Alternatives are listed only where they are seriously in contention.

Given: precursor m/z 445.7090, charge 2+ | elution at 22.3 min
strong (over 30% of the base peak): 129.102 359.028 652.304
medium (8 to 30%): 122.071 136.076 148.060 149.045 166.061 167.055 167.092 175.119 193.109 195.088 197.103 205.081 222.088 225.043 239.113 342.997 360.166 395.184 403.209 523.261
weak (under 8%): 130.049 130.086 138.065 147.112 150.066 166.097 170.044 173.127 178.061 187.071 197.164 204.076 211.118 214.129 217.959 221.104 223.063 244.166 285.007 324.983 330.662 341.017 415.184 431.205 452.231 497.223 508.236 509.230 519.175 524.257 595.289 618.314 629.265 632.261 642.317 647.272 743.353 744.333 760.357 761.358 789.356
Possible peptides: {"EGLDLSEQ": 0.45}
Measured neutral mass: 889.403 Da
Peak identities:
y1-NH3 130.049
b2 187.071
b4 415.184
y7-H2O 743.353
b7 744.333
y7 761.358

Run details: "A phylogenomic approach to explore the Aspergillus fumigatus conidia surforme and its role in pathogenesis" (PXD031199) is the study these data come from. Experimental condition: material: conidial surface peptides (trypsin shaving); medium: potato dextrose agar. Proteolysis: trypsin. Instrument = Q Exactive HF.